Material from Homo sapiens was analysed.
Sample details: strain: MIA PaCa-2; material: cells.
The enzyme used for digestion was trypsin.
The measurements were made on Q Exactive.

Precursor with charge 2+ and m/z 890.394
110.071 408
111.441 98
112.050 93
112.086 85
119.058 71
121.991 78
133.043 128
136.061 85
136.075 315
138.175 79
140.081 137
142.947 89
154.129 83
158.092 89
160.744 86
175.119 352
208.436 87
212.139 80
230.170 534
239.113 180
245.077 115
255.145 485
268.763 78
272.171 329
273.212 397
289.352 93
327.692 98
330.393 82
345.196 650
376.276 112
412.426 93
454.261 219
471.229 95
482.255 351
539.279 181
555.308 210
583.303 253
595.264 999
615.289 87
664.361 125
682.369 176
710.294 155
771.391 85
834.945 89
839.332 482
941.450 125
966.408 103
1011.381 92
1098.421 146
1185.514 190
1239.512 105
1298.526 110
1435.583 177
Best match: [+229.1629]-DHTVSGDEDYC[+57.0215]PR, 99%
Modifications: a TMT 6/10/11-plex tag on the N-terminus and carbamidomethylation on C11
Molecular formula: C70[13C]4H111N20[15N]O28S
Calculated mass: 1778.7733 Da
Matched intensity: 74%
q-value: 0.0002
Taxon: Homo sapiens
Order not fixed by the main ion series: G6-D7, Y10-C11
Peak labels: y1 = 175.119, y2 = 272.171, y4 = 595.264, y5 = 710.294, y6 = 839.332, y8 = 1011.381, y9 = 1098.421, y11 = 1298.526, y12 = 1435.583, b1 = 345.196, b2 = 482.255, b3 = 583.303, b4 = 682.369, b7 = 941.450, b7^2 = 471.229, b9 = 1185.514, y1-17 = 158.092, y2-17 = 255.145, b4-18 = 664.361, a2 = 454.261, a3 = 555.308, internal-HT = 239.113, internal-DE = 245.077, imm H = 110.071, imm R-17 = 112.086, imm C(cam) = 133.043, imm Y = 136.075, intact tag = 230.170